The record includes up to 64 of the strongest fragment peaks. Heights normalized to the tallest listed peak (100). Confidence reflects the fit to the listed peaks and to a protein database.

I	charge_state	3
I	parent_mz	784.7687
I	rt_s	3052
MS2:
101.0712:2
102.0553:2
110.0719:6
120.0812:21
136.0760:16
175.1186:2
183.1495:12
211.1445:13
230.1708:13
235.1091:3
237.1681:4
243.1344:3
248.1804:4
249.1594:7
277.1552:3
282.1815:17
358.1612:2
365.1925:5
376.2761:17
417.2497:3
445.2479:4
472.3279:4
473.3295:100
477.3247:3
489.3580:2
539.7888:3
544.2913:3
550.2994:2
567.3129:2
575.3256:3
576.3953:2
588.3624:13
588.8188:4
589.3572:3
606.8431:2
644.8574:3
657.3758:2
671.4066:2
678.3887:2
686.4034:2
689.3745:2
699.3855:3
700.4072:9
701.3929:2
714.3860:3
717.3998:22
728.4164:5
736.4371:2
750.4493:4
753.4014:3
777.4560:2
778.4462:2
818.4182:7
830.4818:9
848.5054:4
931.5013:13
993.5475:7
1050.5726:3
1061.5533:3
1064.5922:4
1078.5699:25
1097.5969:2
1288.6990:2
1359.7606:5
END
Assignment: NLHPLNELFPLAYIEDPK[+229.1629] (confident)
Modifications: a TMT 6/10/11-plex tag on K18
Calculated monoisotopic mass: 2351.2728 Da
Backbone bonds with an ion: 13 of 17
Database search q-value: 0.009
Neutral mass: 2351.284 Da
Ions assigned:
473.3295: y2
1078.5699: b9
717.3998: y4
120.0812: imm F
376.2761: y1
282.1815: int(PLA)
136.0760: imm Y
588.3624: y3
211.1445: int(PL)
230.1708: cleaved tag
931.5013: b8
183.1495: int(PL-CO)
830.4818: y5
249.1594: int(YI-CO)
993.5475: y6
818.4182: b7
110.0719: imm H
365.1925: b3
237.1681: y2++
1064.5922: y7
445.2479: int(PLAY)
753.4014: b13-NH3++
1050.5726: a9
699.3855: y4-H2O
644.8574: b11++
714.3860: int(PLNELF)
277.1552: int(YI)
575.3256: b5
1061.5533: b9-NH3
235.1091: int(AY)
539.7888: b9++
243.1344: int(EL)
567.3129: int(PLNEL)
102.0553: imm E
1288.6990: b11
689.3745: b6
358.1612: int(IED)

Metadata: Species of origin: Rattus norvegicus. Recorded for this sample: material: adenohypophysis; multiplexed conditions: negative control and GnRH (gonadorelin) treated. Protease: trypsin. Instrument: Q Exactive HF (fragmentation by HCD).